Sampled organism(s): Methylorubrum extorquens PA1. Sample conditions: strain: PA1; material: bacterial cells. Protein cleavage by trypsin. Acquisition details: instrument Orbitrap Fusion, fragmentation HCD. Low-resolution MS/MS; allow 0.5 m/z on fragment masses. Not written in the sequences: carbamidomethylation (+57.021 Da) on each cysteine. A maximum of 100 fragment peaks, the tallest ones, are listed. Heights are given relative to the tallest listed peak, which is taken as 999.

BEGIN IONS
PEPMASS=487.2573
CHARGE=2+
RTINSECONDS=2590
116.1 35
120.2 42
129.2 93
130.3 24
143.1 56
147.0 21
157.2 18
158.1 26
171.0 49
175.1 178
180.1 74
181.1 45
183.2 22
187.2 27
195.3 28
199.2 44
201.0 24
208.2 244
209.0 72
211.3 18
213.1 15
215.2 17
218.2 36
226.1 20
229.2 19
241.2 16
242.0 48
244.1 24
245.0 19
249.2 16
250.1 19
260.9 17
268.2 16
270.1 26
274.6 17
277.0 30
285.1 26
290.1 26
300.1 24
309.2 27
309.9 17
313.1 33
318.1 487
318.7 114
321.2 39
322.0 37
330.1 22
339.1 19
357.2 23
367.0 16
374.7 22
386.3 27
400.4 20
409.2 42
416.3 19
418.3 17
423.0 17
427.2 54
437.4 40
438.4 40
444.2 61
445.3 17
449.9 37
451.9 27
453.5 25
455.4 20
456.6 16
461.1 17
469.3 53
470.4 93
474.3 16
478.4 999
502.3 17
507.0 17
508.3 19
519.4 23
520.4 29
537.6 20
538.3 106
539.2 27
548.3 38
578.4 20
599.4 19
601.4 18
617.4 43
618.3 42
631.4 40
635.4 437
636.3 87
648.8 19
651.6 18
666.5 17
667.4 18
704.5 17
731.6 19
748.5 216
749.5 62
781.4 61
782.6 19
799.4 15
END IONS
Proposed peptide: QPLPTFDR - 0.99
Modifications: none
Elemental formula: C44H68N12O13
Precursor mass error: -2.9 ppm
Share of listed intensity explained: 57%
Backbone bonds with an ion: 6 of 7
Neutral mass: 972.500 Da
Order not shown by the fragments: Q1-P2
Fragment ions:
120.2,immonium F
158.1,y1-17
175.1,y1
208.2,b2-18
290.1,y2
318.1,y5^2
321.2,b3-18
437.4,y3
478.4,parent-18^2
519.4,b5-18
538.3,y4
539.2,y4+i
617.4,y5-18
635.4,y5
636.3,y5+i
748.5,y6
749.5,y6+i
781.4,b7-18
782.6,b7-18+i